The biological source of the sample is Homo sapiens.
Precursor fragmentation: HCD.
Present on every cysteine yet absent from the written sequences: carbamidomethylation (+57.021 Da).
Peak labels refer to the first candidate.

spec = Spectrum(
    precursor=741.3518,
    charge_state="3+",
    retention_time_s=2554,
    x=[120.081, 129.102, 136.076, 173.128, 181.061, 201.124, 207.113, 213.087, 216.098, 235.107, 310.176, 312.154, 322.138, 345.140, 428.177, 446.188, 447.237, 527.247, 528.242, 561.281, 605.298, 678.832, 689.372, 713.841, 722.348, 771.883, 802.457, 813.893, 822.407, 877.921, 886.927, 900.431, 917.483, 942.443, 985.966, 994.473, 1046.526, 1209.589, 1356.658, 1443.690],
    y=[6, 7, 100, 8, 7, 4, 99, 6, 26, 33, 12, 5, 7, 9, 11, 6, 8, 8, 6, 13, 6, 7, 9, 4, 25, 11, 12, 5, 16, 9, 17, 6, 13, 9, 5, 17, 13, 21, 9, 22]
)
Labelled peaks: 310.176 (y2) | 447.237 (y3) | 561.281 (y4) | 689.372 (y5) | 802.457 (y6) | 917.483 (y7) | 1046.526 (y8) | 1209.589 (y9) | 605.298 (y9²⁺) | 1356.658 (y10) | 678.832 (y10²⁺) | 1443.690 (y11) | 722.348 (y11²⁺) | 771.883 (y12²⁺) | 822.407 (y13²⁺) | 886.927 (y14²⁺) | 994.473 (y16²⁺) | 235.107 (b2) | 322.138 (b3) | 129.102 (y1-H2O) | 713.841 (y11-NH3²⁺) | 813.893 (y13-NH3²⁺) | 877.921 (y14-H2O²⁺) | 942.443 (y15-NH3²⁺) | 985.966 (y16-NH3²⁺) | 207.113 (a2) | 173.128 (TV-CO internal) | 201.124 (TV internal) | 216.098 (SQ internal) | 345.140 (SQE internal) | 446.188 (SQET internal) | 120.081 (imm(F)) | 136.076 (imm(Y))
Leading candidate: AYSQETVSFYEDLKNHYK
Estimated confidence: confident, 99%
PTMs: none; Elemental formula: C101H144N24O33; Mass error: +0.4 ppm; Bonds covered: 15 of 17; Protein match: Multiple inositol polyphosphate phosphatase 1 (MINPP1, Q9UNW1); Location: 446-463; Species: Homo sapiens; Observed mass: 2221.034 Da